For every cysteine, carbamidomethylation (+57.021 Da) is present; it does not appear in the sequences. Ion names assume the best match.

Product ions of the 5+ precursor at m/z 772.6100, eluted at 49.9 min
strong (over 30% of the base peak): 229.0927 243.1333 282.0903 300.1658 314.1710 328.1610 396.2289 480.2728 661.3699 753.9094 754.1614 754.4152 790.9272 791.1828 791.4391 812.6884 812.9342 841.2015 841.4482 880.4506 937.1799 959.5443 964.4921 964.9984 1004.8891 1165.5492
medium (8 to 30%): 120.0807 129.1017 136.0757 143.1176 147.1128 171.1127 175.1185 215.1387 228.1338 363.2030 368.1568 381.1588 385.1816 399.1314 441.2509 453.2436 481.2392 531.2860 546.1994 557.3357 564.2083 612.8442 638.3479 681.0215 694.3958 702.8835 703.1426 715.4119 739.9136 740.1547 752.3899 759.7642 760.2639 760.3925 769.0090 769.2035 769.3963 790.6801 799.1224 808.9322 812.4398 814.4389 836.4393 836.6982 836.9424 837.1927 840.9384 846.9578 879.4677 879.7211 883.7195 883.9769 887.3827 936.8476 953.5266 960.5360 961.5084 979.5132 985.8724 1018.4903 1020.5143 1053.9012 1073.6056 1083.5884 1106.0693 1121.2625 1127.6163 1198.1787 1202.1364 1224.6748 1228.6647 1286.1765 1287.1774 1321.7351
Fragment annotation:
175.1185,y(1)
557.3357,y(5)
694.3958,y(6)
396.2289,y(7)^2+
959.5443,y(9)
480.2728,y(9)^2+
1224.6748,y(12)
612.8442,y(12)^2+
1321.7351,y(13)
661.3699,y(13)^2+
441.2509,y(13)^3+
715.4119,y(20)^3+
936.8476,y(27)^3+
985.8724,y(28)^3+
1004.8891,y(29)^3+
1053.9012,y(30)^3+
229.0927,b(3)
328.1610,b(4)
385.1816,b(5)
368.1568,b(5)-NH3
481.2392,b(6)-NH3
300.1658,a(4)
769.0090,p-NH3^5+
363.2030,int. PPPA
120.0807,imm(F)
769.2035,p-NH3^5+ M+1
937.1799,y(27)^3+ M+1
ID: GGNVGINSFGFGGSNVHIILRPNTQPPPAPAPHATLPR picked at isotope +1
Confidence: 80%
Precursor neutral mass: 3858.014 Da (M+1 peak)

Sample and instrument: Origin (species): Homo sapiens. The peptides result from digestion with trypsin. Fragmentation by HCD.